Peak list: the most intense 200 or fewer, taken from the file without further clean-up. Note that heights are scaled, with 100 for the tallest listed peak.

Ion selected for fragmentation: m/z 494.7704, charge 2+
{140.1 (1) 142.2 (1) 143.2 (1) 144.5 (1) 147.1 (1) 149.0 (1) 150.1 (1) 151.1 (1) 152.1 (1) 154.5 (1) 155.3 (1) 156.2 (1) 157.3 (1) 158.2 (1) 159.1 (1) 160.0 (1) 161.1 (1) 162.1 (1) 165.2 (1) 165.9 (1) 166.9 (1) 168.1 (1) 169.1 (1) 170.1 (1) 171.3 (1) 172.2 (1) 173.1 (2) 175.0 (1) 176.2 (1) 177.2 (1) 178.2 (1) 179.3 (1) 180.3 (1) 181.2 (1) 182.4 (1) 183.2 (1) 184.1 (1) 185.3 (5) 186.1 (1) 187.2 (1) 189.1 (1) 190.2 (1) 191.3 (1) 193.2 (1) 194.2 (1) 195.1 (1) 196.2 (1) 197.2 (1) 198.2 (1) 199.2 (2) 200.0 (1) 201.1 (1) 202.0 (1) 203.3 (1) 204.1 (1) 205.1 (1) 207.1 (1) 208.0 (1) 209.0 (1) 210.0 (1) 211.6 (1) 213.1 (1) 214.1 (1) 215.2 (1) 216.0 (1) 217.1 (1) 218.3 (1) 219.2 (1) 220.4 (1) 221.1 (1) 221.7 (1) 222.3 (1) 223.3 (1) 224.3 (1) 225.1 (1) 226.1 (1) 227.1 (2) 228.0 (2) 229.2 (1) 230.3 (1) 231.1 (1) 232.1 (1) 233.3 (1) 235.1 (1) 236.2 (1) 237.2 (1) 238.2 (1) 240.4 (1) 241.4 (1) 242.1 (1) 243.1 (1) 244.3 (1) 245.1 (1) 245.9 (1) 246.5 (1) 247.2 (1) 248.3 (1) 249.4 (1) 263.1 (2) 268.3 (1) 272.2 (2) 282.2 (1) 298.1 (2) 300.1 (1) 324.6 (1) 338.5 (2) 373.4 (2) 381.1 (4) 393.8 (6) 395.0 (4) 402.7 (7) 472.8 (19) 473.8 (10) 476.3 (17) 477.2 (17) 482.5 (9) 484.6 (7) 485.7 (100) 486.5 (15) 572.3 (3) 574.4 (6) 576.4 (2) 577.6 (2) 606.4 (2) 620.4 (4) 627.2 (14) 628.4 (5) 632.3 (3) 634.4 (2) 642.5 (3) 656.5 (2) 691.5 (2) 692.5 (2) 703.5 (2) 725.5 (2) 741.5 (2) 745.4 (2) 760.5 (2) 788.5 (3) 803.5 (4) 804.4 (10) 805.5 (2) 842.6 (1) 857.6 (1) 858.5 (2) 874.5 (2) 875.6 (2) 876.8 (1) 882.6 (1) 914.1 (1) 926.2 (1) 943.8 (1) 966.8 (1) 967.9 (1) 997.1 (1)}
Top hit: LATEFELR[Label:13C(6)15N(4)], almost certain, 99%
Modified residues: a heavy SILAC label on R8
Elemental formula: C38[13C]6H71N7[15N]4O14
Cleavages seen: 4 of 7
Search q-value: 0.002
From protein: CCR4-NOT transcription complex subunit 1 (CNOT1, A5YKK6)
Protein's organism: Homo sapiens
Observed mass: 987.526 Da
Peak assignments:
y2 298.1
y4 574.4
y6 2+ 402.7
y7 875.6
b6 691.5
y6 or b7 804.4
precursor-H2O 2+ 485.7
y7 isotope 876.8

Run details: The sample was prepared from Homo sapiens. Recorded for this sample: strain: HEK293 Flp-In T-REx; material: GFP-Trap immunoprecipitate from whole-cell extract; treatment: doxycycline induction of GFP-tagged bait; time: 3 h induction; extract: SDS-PAGE gel slices, in-gel trypsin digest; mixed silac conditions: parental control cells (light), GFP-NHP2 (medium), GFP-GAR1 (heavy). Protein cleavage by trypsin. The instrument in this experiment was LTQ Orbitrap Elite. Fragments were measured at unit resolution, so match them within 0.5 m/z.